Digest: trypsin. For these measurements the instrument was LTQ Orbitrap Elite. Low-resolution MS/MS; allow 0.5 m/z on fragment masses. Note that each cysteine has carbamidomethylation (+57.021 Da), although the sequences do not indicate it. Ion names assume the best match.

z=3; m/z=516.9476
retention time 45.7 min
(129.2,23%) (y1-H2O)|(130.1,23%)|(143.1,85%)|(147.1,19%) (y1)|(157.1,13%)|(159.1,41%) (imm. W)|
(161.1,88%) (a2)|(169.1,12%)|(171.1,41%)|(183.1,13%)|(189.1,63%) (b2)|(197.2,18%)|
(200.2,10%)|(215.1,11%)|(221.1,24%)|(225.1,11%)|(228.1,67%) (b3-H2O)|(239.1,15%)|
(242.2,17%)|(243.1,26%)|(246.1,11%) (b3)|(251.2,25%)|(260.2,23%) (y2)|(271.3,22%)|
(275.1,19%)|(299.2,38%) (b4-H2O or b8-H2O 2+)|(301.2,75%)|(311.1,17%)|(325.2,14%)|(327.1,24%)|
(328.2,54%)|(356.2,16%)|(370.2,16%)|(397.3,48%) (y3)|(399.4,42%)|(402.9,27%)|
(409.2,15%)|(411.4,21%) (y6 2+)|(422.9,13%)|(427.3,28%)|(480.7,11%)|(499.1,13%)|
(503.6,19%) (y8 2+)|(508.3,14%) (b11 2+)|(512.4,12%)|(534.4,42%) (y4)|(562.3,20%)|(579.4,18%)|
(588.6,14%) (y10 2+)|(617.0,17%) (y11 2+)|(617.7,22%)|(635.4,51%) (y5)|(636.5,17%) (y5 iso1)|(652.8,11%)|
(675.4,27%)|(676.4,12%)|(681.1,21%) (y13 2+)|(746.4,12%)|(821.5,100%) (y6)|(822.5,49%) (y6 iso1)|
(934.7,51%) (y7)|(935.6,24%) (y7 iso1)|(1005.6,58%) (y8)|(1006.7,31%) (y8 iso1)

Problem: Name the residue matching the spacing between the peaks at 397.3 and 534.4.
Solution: Taking the difference yields 137.1, in agreement with histidine (H), residue mass 137.1.

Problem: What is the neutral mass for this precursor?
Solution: In daltons, 1547.821, from (m/z − 1.00728) × 3.

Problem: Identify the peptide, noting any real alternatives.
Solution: STGAGGLAIWTHHLK
Probability correct: 99%

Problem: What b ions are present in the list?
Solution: b2, b3 and b11.

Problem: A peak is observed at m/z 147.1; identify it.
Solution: m/z: 147.1 | Ion: y1 | Description: the last residue (K), charge 1+

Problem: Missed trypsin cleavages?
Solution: Count: 0.

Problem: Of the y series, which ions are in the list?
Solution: y1, y2, y3, y4, y5, y6, y7, y8, y10, y11 and y13.